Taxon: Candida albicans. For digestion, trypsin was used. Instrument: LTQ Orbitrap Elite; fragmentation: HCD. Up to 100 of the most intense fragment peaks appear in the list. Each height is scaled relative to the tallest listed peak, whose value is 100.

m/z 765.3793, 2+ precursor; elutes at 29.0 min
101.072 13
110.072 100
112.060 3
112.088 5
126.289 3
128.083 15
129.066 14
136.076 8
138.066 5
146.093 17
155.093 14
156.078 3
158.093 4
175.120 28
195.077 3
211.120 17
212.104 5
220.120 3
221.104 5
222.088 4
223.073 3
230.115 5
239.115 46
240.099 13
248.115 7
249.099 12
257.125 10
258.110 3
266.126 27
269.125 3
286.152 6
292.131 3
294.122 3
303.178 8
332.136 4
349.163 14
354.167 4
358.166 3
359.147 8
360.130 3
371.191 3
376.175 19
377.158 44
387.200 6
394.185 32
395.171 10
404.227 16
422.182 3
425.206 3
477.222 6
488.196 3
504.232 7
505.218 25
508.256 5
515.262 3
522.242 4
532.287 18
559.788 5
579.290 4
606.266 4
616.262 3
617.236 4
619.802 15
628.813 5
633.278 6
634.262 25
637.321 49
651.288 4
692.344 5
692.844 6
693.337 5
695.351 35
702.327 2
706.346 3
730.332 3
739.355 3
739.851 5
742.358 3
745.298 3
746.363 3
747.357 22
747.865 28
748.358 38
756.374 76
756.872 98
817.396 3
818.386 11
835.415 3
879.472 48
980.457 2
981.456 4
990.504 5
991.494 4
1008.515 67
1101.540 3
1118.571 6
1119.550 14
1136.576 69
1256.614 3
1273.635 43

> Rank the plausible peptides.
QQHQELAYQTQR - confident, 99%

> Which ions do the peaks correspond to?
175.120 [y1+ +R], 303.178 [y2+ +Q], 404.227 [y3+ +T], 532.287 [y4+ +Q], 695.351 [y5+ +Y], 879.472 [y7+ +LA], 1008.515 [y8+ +E], 1136.576 [y9+ +Q], 1273.635 [y10+ +H], 637.321 [y10++], 257.125 [b2+ +QQ], 394.185 [b3+ +H], 522.242 [b4+ +Q], 651.288 [b5+ +E], 835.415 [b7+ +LA], 158.093 [y1-NH3+], 286.152 [y2-NH3+], 387.200 [y3-NH3+], 515.262 [y4-NH3+], 990.504 [y8-H2O+], 991.494 [y8-NH3+], 1118.571 [y9-H2O+], 1119.550 [y9-NH3+], 559.788 [y9-H2O++], 1256.614 [y10-NH3+], 628.813 [y10-NH3++], 692.344 [y11-H2O++], 692.844 [y11-NH3++], 239.115 [b2-H2O+], 240.099 [b2-NH3+], 376.175 [b3-H2O+], 377.158 [b3-NH3+], 504.232 [b4-H2O+], 505.218 [b4-NH3+], 633.278 [b5-H2O+], 634.262 [b5-NH3+], 746.363 [b6-H2O+], 817.396 [b7-H2O+], 818.386 [b7-NH3+], 980.457 [b8-H2O+], 981.456 [b8-NH3+], 101.072 [a1+], 756.374 [parent-H2O++], 756.872 [parent-NH3++], 212.104 [internal QT-H2O], 230.115 [internal QT], 258.110 [internal QE], 266.126 [internal QH], 292.131 [internal YQ], 395.171 [internal HQE], 508.256 [internal HQEL], 110.072 [imm H], 112.088 [imm R-NH3], 136.076 [imm Y]